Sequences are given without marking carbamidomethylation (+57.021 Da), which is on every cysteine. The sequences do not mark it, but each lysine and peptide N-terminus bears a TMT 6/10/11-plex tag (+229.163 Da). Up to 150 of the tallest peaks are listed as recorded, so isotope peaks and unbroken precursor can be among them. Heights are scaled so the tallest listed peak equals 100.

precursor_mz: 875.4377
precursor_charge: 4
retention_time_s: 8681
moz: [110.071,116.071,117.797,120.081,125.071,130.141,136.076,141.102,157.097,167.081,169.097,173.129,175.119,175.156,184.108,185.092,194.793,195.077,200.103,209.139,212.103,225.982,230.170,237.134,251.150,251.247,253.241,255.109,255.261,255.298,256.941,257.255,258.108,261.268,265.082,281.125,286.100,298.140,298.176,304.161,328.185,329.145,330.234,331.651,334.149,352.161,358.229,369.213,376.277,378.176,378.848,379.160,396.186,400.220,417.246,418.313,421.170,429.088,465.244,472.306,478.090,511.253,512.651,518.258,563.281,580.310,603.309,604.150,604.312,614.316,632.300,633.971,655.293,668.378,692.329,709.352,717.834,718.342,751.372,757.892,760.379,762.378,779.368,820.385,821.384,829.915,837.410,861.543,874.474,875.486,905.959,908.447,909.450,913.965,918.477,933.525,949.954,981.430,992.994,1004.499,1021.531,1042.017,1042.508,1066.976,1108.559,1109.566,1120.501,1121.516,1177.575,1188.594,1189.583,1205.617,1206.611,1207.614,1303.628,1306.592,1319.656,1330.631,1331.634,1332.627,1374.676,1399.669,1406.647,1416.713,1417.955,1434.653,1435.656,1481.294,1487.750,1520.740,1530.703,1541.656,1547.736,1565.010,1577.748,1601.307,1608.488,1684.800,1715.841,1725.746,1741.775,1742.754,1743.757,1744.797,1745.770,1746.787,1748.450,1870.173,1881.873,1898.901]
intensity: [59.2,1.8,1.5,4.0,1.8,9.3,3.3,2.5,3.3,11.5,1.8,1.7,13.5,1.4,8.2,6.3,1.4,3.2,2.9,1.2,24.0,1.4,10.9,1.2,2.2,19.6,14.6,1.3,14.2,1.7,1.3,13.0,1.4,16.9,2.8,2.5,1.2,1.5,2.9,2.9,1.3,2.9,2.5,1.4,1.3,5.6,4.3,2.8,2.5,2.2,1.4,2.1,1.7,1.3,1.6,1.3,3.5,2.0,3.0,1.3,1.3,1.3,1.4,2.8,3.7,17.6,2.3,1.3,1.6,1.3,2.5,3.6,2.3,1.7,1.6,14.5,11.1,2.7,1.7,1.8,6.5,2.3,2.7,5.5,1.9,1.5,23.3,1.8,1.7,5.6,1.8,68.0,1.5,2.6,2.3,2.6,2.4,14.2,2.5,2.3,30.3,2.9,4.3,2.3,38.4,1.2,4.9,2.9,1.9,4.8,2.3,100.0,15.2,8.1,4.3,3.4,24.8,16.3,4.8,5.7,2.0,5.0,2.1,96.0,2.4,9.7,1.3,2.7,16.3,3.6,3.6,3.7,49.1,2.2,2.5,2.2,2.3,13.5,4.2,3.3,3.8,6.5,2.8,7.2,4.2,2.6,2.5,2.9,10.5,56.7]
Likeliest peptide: QCNFSDRPAELHVDIAPNPSIAQEYIER, 99%
Calculated monoisotopic mass: 3497.7201 Da; Precursor mass error: +0.5 ppm; Backbone bonds with an ion: 22 of 27; Protein match: Dynein intermediate chain 2, axonemal (MGAL_10B003073, A0A8B6HJV7); Protein positions: 17-44; Taxon: Mytilus galloprovincialis; Neutral mass: 3497.722 Da; Order not fixed by the main ion series: S5-D6, R7-E10, V13-D14
Fragment annotation:
110.07  Imm-H
120.08  Imm-F
130.14  reporter ion
136.08  Imm-Y
141.10  internal PA-CO
157.10  internal PS-CO
167.08  internal PS-H2O
169.10  internal PA
175.12  y_1
184.11  internal PN-CO
185.09  internal PS
200.10  internal AQ
209.14  internal HV-CO
212.10  internal PN
230.17  whole tag
237.13  internal HV
251.15  internal LH
258.11  internal QE
298.14  internal PAE
298.18  internal PSI
304.16  y_2
328.19  internal VDI
329.15  internal AQE
330.23  a_1
352.16  internal HVD
358.23  b_1
369.21  internal PSIA
396.19  internal PNPS
400.22  y_3-NH3
417.25  y_3
421.17  internal QEY
465.24  internal LHVD
518.26  b_2
563.28  y_4-NH3
580.31  y_4
603.31  y_10++
632.30  b_3
692.33  y_5-NH3
709.35  y_5
717.83  b_10++
718.34  b_10++ isotope
751.37  a_4
779.37  b_4
820.39  y_6-NH3
821.38  y_6-NH3 isotope
837.41  y_6
908.45  y_7
909.45  y_7 isotope
949.95  b_14++
981.43  b_6
1004.50  y_8-NH3
1021.53  y_8
1042.02  b_16++
1108.56  y_9
1109.57  y_9 isotope
1120.50  b_7-NH3
1188.59  y_10-NH3
1205.62  y_10
1206.61  y_10 isotope
1207.61  y_10 2nd isotope
1319.66  y_11
1416.71  y_12
1434.65  b_10
1435.66  b_10 isotope
1487.75  y_13
1547.74  b_11
1684.80  b_12
1881.87  b_14-NH3
1898.90  b_14

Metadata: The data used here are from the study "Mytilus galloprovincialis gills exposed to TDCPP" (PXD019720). The sample derives from Mytilus galloprovincialis. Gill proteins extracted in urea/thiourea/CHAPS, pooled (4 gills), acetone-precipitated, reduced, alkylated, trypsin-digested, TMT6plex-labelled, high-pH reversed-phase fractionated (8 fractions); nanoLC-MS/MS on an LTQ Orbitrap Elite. Sample details: run type: fraction series; material: gills; mixed conditions: control, solvent control (acetone) and TDCPP 10 µg/L at 7 and 28 days; extract: high pH reversed-phase peptide fraction; fraction: fraction 4. Protein cleavage by trypsin. Mass spectrometer: LTQ Orbitrap Elite.